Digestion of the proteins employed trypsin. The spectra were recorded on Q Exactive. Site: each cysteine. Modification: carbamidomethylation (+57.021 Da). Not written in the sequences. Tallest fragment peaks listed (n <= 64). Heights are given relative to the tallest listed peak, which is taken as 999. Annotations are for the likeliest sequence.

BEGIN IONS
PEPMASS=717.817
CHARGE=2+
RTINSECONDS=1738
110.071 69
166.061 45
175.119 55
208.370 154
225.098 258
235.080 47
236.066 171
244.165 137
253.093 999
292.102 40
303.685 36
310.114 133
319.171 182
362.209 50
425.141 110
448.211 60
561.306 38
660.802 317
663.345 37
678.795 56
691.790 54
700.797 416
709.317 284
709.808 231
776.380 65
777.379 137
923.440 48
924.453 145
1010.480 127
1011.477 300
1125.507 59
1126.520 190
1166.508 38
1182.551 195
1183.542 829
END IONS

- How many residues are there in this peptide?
  It contains 13 residues.

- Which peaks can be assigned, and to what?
  immonium H 110.07; y1 175.12; a2 225.10; b2-H2O 235.08; b2 253.09; b3-H2O 292.10; b3 310.11; y3 319.17; b4 425.14; y4 448.21; y5 561.31; y7 776.38; y9 1010.48; y10 1125.51; y11 1182.55

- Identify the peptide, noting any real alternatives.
  DHGDSFNTLESGR - firm, 99%

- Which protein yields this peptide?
  Amino acid ABC transporter substrate-binding protein (DPR02_23645, A0AAQ0FB33, Burkholderia cepacia), residues 184 to 196 (not unique: other genes encoding it, 16).

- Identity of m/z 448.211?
  The ion y4 gives the peak at m/z 448.211; it corresponds to the last 4 residues (ESGR), charge 1+.

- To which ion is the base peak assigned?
  The ion observed at m/z 253.093 is b2. It represents the first 2 residues (DH), charge 1+.

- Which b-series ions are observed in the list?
  b2, b3 and b4.